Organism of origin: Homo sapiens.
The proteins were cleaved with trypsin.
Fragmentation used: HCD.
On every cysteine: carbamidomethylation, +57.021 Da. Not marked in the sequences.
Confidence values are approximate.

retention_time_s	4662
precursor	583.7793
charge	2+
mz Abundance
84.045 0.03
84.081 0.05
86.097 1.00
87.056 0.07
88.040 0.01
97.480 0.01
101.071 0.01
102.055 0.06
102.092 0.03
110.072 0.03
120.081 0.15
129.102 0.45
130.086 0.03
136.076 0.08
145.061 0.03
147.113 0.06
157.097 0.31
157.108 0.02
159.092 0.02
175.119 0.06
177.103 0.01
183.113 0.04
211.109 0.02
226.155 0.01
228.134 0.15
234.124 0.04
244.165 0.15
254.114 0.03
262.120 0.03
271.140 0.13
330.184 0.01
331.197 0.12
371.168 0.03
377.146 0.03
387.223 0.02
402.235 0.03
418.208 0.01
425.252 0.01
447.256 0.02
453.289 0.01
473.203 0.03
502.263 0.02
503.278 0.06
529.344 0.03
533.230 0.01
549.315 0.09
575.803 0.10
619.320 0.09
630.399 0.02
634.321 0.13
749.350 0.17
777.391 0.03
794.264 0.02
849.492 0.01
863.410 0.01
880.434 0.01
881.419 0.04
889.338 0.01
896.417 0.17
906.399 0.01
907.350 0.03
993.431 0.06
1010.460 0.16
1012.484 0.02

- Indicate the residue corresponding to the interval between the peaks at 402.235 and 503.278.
  Measured gap 101.043 versus residue mass 101.048: a match to threonine (T).

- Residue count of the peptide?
  It has 10 residues.

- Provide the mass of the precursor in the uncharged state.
  The calculation (m/z − 1.00728) × 2 returns 1165.544 Da.

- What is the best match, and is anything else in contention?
  [+43.0058]-LNFDMTASPK (secure)

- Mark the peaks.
  84.081 imm(K-NH3), 86.097 imm(L/I), 87.056 imm(N), 88.040 imm(D), 120.081 imm(F), 129.102 a1, 130.086 y1-NH3, 147.113 y1, 157.097 b1, 226.155 y2-H2O, 234.124 int NF-CO, 244.165 y2, 254.114 b2-NH3, 262.120 int NF, 271.140 b2, 331.197 y3, 377.146 int NFD, 402.235 y4, 418.208 b3, 503.278 y5, 533.230 b4, 634.321 y6, 749.350 y7, 896.417 y8, 993.431 y9-NH3, 1010.460 y9

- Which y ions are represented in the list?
  y1, y2, y3, y4, y5, y6, y7, y8 and y9.

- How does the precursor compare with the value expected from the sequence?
  Taking 583.7792 as the calculated m/z, the error equals +0.2 ppm.

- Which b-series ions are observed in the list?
  b1, b2, b3 and b4.

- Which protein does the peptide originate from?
  MYND-type zinc finger-containing chromatin reader ZMYND8 (ZMYND8, Q9ULU4), residues 399 to 408.